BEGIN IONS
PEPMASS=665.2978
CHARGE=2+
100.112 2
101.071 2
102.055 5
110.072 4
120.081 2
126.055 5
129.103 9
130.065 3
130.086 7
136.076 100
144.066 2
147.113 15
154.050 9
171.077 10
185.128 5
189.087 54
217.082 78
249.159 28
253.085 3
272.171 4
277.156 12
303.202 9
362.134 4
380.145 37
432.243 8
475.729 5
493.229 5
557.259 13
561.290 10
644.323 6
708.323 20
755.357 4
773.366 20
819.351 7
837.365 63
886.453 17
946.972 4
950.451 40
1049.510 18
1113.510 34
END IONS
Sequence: SEYLEM[Oxidation]EEGVK, probability 99%
Modified residues: oxidation on M6
Molecular formula: C56H88N12O23S
Calculated mass: 1328.5806 Da
Bond coverage: 8 of 10
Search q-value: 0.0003
Protein's organism: Mus musculus
Measured neutral mass: 1328.581 Da
Matched peaks:
102.06 → Imm-E
129.10 → y(1)-H2O
130.09 → y(1)-NH3
136.08 → Imm-Y
147.11 → y(1)
189.09 → a(2)
217.08 → b(2)
249.16 → int(YL-CO)
277.16 → int(YL)
303.20 → y(3)
362.13 → b(3)-H2O
380.15 → b(3)
432.24 → y(4)
475.73 → y(8)(2+)
493.23 → b(4)
557.26 → y(9)(2+)
561.29 → y(5)
644.32 → y(6)-CH4SO
708.32 → y(6)
773.37 → y(7)-CH4SO
819.35 → y(7)-H2O
837.37 → y(7)
886.45 → y(8)-CH4SO
950.45 → y(8)
1049.51 → y(9)-CH4SO
1113.51 → y(9)

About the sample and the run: Organism(s): Mus musculus. The sample: material: brain. Proteolytic enzyme: trypsin. The measurements were made on Q Exactive.